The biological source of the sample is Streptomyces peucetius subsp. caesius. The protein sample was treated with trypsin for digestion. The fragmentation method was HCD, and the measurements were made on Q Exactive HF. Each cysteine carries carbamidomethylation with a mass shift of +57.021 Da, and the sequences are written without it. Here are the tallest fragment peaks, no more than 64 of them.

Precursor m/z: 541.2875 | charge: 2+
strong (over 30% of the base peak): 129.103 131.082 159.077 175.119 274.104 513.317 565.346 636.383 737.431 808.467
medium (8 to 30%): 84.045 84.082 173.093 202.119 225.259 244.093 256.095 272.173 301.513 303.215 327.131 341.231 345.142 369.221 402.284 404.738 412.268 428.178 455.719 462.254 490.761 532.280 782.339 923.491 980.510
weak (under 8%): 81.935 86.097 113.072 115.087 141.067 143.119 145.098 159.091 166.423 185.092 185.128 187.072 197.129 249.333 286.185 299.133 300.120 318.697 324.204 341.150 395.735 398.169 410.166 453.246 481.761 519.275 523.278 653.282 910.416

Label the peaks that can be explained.
y_1 +R 175.12, y_2 +K 303.22, y_3 +V 402.28, y_4 +Y 565.35, y_5 +A 636.38, y_5(2+) 318.70, y_6 +T 737.43, y_6(2+) 369.22, y_7 +A 808.47, y_7(2+) 404.74, y_8 +D 923.49, y_8(2+) 462.25, y_9 +G 980.51, y_9(2+) 490.76, b_2 +TG 159.08, b_3 +D 274.10, b_4 +A 345.14, y_2-NH3 286.19, y_7-H2O(2+) 395.74, y_8-H2O(2+) 453.25, y_9-H2O(2+) 481.76, b_2-H2O 141.07, b_3-H2O 256.10, b_4-H2O 327.13, b_5-H2O 428.18, a_2 131.08, parent-H2O(2+) 532.28, int AT-CO 145.10, int AT 173.09, int DA 187.07, int GDA 244.09, Imm-K-NH3 84.08

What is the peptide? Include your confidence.
TGDATAYVKR
Reliability: 0.99

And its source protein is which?
citrate synthase (unknown stereospecificity) (OGH68_15845, A0ABY6I728), residues 223 to 232.